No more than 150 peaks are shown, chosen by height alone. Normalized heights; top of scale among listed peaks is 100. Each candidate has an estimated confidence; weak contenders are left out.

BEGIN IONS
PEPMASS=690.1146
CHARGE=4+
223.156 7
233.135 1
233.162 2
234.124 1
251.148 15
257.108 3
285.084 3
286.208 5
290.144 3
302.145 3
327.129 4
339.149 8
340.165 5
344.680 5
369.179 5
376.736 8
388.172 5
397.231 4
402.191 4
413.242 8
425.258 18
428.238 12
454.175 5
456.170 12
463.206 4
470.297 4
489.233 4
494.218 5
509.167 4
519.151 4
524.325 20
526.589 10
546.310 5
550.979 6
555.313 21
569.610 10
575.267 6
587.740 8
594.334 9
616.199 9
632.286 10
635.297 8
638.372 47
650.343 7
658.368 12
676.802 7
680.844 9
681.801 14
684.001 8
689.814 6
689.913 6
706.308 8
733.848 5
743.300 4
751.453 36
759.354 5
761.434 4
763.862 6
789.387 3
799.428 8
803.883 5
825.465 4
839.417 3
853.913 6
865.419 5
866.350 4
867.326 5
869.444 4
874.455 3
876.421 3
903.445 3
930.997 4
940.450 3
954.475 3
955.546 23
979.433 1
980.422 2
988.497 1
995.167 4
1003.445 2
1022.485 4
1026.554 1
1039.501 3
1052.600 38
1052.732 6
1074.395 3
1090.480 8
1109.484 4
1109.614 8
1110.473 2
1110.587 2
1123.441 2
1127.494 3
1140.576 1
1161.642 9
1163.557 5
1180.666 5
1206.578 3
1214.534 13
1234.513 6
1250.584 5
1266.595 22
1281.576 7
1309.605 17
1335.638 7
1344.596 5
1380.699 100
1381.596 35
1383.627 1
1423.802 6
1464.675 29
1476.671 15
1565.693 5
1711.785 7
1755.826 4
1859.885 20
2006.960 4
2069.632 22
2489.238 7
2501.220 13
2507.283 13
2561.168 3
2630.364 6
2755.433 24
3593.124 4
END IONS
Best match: HLPDNEC(cam)IEKVEIAGPGFINVHLR
Certainty: 0.99
Modified residues: carbamidomethylation on C7
Formula: C122H193N35O36S
Calculated mass: 2756.4068 Da
Matched intensity: 37%
Protein match: Arginine--tRNA ligase, cytoplasmic (RARS1, P54136)
Protein positions: 144-167
Precursor neutral mass: 2756.429 Da
Peaks accounted for:
y3	425.26
y4	524.33
y5	638.37
y6	751.45
y8	955.55
y9	1052.60
y10	1109.61
y10^2+	555.31
y11	1180.67
y14^2+	761.43
y15^2+	825.47
y18^2+	1026.55
y22	2507.28
b2	251.15
b6	706.31
b7	866.35
b8	979.43
b11	1335.64
b12	1464.68
b13^2+	789.39
b13^3+	526.59
b17	1859.89
b18	2006.96
y22-18	2489.24
b2-18	233.14
b9-18	1090.48
a2	223.16
int(PDN)	327.13
int(VEIA)	413.24
int(PDNE)	456.17
int(IEKV)	470.30
int(DNEC(cam))	519.15
int(PDNEC(cam))	616.20

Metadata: The specimen is from Homo sapiens. The sample: strain: Caco-2; material: cells. Protease: trypsin. Data were collected on Q Exactive. Fragments with a clear isotope pattern were recalculated as singly charged ions.